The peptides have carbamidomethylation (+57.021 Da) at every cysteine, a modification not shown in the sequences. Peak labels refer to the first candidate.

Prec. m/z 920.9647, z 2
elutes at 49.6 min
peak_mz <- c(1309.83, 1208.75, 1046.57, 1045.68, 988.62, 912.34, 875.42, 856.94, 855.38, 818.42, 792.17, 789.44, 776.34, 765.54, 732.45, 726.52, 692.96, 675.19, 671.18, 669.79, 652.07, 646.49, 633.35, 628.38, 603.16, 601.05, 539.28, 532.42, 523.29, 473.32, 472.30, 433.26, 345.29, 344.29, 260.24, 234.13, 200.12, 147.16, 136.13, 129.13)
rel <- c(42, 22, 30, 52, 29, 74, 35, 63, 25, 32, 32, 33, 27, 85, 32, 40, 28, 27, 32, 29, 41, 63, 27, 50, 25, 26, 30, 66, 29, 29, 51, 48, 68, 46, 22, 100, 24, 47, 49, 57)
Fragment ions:
m/z 147.16: y1
m/z 234.13: y2
m/z 433.26: y4
m/z 532.42: y5
m/z 633.35: y6
m/z 472.30: b4
m/z 818.42: b7
m/z 875.42: b8
m/z 988.62: b9
m/z 1045.68: b10
m/z 523.29: b10^2
m/z 1208.75: b11
m/z 129.13: a1
m/z 912.34: parent-H2O^2
m/z 136.13: immonium Y
m/z 1046.57: b10 M+1
Putative IDs:
1) RSLDSVCGLGYTVAQSK, probability 99%
Elemental formula: C77H129N23O27S
Mass error: -0.0 ppm
Cleavages seen: 10 of 16
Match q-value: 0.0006
Neutral mass: 1839.915 Da
Residues whose order the peaks leave open: R1-D4, S5-C7, A14-Q15

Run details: Sample: Fusarium oxysporum f. sp. lycopersici 4287. Apoplastic fluid or culture filtrate concentrated on 3 kDa cutoff Amicon columns, separated by SDS-PAGE, gel pieces excised and in-gel trypsin digested; LC-MS/MS on LTQ Orbitrap Elite. The sample: strain: 4287; extract: secreted proteins, 3 kDa cutoff concentrate, in-gel trypsin digest. Digestion enzyme: trypsin. Instrument: LTQ Orbitrap Elite. Fragments were measured at unit resolution, so match them within 0.5 m/z.